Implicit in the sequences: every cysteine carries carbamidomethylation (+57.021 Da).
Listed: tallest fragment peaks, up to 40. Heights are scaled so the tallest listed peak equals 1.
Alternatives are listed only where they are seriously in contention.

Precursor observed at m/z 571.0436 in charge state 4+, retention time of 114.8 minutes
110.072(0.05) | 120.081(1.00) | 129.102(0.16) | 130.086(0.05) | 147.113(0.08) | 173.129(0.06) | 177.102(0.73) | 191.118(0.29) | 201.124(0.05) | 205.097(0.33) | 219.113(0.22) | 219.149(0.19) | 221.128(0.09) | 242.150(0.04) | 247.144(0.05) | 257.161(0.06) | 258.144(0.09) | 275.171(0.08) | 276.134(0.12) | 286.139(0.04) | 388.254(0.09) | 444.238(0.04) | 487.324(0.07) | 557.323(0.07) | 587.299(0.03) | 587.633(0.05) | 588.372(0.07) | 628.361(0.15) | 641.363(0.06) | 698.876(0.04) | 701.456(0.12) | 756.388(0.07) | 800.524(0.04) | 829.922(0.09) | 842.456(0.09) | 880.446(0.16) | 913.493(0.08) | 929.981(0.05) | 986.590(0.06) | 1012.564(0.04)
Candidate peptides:
#1 GFAFVTFDDHDSVDKIVIQK (prob. 98%)
Molecular formula: C105H157N25O32
Monoisotopic mass: 2280.1426 Da
Precursor mass error: +1.2 ppm
Precursor neutral mass: 2280.145 Da
Order not fixed by the main ion series: G1-F2, H10-I16
Matched peaks:
mz,ion
147.113,y1
275.171,y2
388.254,y3
487.324,y4
641.363,y11(2+)
698.876,y12(2+)
756.388,y13(2+)
829.922,y14(2+)
880.446,y15(2+)
587.299,y15(3+)
929.981,y16(2+)
205.097,b2
276.134,b3
129.102,y1-H2O
130.086,y1-NH3
257.161,y2-H2O
258.144,y2-NH3
177.102,a2
173.129,int(VT-CO)
191.118,int(FA-CO)
201.124,int(VT)
219.113,int(FA)
219.149,int(FV-CO)
242.150,int(IQ)
247.144,int(FV)
110.072,immonium H
120.081,immonium F
587.633,y15(3+) isotope

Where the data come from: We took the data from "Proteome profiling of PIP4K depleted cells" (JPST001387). In terms of species, the sample is from Homo sapiens. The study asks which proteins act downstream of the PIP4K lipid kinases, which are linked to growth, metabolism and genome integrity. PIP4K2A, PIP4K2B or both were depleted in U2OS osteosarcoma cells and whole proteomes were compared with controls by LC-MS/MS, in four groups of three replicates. The proteins underwent trypsin digestion. The spectra were recorded on Q Exactive.